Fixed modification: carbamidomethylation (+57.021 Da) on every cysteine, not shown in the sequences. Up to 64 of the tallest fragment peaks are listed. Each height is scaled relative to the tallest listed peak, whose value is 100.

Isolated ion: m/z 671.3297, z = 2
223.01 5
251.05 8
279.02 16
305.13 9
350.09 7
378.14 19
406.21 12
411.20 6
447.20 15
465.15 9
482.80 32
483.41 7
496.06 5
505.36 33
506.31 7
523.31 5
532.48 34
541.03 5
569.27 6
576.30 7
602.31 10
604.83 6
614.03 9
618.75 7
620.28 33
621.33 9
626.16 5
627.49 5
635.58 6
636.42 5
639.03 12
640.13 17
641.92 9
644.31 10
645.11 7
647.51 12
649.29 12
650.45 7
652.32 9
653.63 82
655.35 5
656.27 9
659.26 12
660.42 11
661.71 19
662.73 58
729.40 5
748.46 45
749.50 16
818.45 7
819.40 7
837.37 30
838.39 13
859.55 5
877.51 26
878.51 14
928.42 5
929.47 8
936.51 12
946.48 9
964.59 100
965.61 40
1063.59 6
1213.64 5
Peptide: [+27.9949]-SYVSEKDVTSAK
Conf.: favoured, 80%
Runners-up: S[+27.9949]YVSEKDVTSAK [outside chance, 5%]
Interpreted peaks, assuming the first:
251.05 → a2
279.02 → b2
305.13 → y3
350.09 → a3
378.14 → b3
406.21 → y4
447.20 → b4-H2O
465.15 → b4
482.80 → y9²⁺
505.36 → y5
506.31 → y5+i
523.31 → y10-H2O²⁺
532.48 → y10²⁺
576.30 → b5-H2O
602.31 → y6-H2O
604.83 → y11-H2O²⁺
614.03 → y11²⁺
620.28 → y6
621.33 → y6+i
662.73 → prec-H2O²⁺
748.46 → y7
749.50 → y7+i
837.37 → b7
838.39 → b7+i
859.55 → y8-H2O
877.51 → y8
878.51 → y8+i
936.51 → b8
946.48 → y9-H2O
964.59 → y9
965.61 → y9+i
1063.59 → y10

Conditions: The biological material was derived from Homo sapiens. Conditions of this sample: material: cells; genotype: Flag-p62 K264Q (acetylation-mimic) expression; treatment: pull-down bait Flag-p62-K264Q; extract: Flag-M2 affinity purification. Peptides were generated by digestion with trypsin. Acquisition: CID on LTQ Orbitrap Elite. Fragment tolerance: 0.5 m/z.